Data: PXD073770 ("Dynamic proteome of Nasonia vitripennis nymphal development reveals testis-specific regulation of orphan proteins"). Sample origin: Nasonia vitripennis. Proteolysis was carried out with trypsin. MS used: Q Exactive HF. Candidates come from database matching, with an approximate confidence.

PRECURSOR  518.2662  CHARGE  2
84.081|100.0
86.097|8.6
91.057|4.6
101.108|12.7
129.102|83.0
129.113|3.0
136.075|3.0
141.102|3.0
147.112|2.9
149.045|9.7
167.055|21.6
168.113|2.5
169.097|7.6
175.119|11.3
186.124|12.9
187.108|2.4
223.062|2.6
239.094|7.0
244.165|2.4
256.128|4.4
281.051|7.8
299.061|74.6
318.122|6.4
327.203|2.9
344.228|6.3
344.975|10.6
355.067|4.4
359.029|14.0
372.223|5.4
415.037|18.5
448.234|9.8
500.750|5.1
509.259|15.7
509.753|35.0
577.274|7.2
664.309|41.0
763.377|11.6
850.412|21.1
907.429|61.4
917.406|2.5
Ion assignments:
175.119: y1
448.234: y3
577.274: y4
664.309: y5
763.377: y6
850.412: y7
907.429: y8
186.124: b2
372.223: b4
318.122: y2-NH3
168.113: b2-H2O
169.097: b2-NH3
256.128: b3-NH3
101.108: a1
344.228: a4
509.259: parent-H2O++
509.753: parent-NH3++
187.108: int(SV)
84.081: K-NH3 immonium
86.097: L/I immonium
129.113: R immonium
Hits:
1. KGSVSELC[Carbamidomethyl]R | 99%
Mods: carbamidomethylation on C8 | Chemical formula: C41H74N14O15S | Calculated mass: 1034.5179 Da | Precursor mass error: -0.0 ppm | Explained intensity: 58% | Protein: Eukaryotic translation initiation factor 3 subunit C (A0A7M7QF20) | Organism: Nasonia vitripennis